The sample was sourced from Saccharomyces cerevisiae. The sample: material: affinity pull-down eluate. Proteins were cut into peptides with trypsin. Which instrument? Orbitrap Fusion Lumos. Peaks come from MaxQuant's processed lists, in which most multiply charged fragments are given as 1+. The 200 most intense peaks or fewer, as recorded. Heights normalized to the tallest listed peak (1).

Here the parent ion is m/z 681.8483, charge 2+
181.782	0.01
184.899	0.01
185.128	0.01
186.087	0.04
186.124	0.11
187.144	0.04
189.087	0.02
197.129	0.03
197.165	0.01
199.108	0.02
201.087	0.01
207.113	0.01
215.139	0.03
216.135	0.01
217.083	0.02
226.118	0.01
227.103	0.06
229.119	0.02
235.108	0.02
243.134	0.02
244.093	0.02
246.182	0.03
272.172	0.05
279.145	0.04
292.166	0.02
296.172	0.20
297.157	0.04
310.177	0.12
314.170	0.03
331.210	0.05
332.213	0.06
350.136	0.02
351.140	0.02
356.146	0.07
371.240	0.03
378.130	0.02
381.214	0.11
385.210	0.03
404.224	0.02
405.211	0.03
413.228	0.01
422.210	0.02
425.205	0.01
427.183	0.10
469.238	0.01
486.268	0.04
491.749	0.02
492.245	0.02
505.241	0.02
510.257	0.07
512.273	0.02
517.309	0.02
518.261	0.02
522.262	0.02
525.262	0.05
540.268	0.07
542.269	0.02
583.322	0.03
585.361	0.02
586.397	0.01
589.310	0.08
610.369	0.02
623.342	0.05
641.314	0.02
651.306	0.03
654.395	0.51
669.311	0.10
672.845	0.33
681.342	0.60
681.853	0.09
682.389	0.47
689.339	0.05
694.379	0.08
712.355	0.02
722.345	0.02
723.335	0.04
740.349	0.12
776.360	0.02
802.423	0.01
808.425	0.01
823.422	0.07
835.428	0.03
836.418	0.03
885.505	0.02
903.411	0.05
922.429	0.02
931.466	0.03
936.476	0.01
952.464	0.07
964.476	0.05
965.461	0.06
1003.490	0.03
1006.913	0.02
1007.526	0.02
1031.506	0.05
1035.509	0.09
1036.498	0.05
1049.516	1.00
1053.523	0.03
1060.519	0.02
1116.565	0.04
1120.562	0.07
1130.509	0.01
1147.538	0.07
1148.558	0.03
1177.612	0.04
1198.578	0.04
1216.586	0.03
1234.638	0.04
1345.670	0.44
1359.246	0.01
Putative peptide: QGKPEEALEAYK
Assignment confidence: firm, 99%
Molecular formula: C60H95N15O21
Cleavages seen: 11 of 11
Source protein: Small glutamine-rich tetratricopeptide repeat-containing protein 2 (SGT2, Q12118)
Location: 183-194
Neutral mass: 1361.682 Da
Residues the ladder does not order: none
Fragment matches:
  310.177 y(2)
  381.214 y(3)
  510.257 y(4)
  623.342 y(5)
  694.379 y(6)
  823.422 y(7)
  952.464 y(8)
  1049.516 y(9)
  525.262 y(9) 2+
  1177.612 y(10)
  589.310 y(10) 2+
  1234.638 y(11)
  186.087 b(2)
  491.749 b(9) 2+
  1053.523 b(10)
  1216.586 b(11)
  292.166 y(2)-H2O
  492.245 y(4)-H2O
  1031.506 y(9)-H2O
  296.172 b(3)-H2O
  297.157 b(3)-NH3
  522.262 b(5)-H2O
  651.306 b(6)-H2O
  722.345 b(7)-H2O
  723.335 b(7)-NH3
  835.428 b(8)-H2O
  836.418 b(8)-NH3
  964.476 b(9)-H2O
  965.461 b(9)-NH3
  1035.509 b(10)-H2O
  1036.498 b(10)-NH3
  518.261 b(10)-H2O 2+
  1198.578 b(11)-H2O
  672.845 p-H2O 2+
  681.853 p 2+
  185.128 int AL
  186.124 int GK
  199.108 int PE-CO
  201.087 int EA
  207.113 int AY-CO
  215.139 int LE-CO
  227.103 int PE
  235.108 int AY
  243.134 int LE
  314.170 int EAL
  356.146 int PEE
  385.210 int ALEA
  427.183 int PEEA
  540.268 int PEEAL
  669.311 int PEEALE